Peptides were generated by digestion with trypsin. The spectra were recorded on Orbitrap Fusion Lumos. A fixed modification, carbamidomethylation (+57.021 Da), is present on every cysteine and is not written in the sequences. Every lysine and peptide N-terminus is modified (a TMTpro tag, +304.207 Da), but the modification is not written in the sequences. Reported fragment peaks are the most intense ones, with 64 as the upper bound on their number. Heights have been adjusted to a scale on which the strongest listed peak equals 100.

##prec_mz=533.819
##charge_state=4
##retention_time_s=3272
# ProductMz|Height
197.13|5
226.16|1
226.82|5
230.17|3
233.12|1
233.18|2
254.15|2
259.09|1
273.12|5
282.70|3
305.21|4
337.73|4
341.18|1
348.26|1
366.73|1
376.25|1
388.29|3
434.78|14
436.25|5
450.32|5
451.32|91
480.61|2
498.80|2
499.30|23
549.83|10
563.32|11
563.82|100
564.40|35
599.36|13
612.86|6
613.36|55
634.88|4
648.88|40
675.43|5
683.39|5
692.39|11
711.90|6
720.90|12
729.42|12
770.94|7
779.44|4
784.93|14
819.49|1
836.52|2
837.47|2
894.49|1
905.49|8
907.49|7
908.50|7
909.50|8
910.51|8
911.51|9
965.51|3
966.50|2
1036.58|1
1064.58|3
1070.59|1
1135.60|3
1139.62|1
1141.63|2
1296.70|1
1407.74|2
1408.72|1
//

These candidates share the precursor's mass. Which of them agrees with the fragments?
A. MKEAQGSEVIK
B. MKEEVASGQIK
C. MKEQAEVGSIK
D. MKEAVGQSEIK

B fits best.

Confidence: 0.99
Peak assignments: b4(2+) at 563.82 | y1 at 451.32 | b5(2+) at 613.36 | b6(2+) at 648.88 | y2 at 564.40 | b3(2+) at 499.30 | b2(2+) at 434.78 | b9(2+) at 784.93 | b8(2+) at 720.90 | b7(2+) at 692.39 | b8-H2O(2+) at 711.90 | y3-NH3 at 675.43 | b7-H2O(2+) at 683.39 | int(SGQ) at 273.12 | b1 at 436.25 | tag ion at 305.21 | y2(2+) at 282.70 | y5 at 836.52 | y5-NH3 at 819.49 | int(EE) at 259.09 | y1(2+) at 226.16 | y4-NH3(2+) at 366.73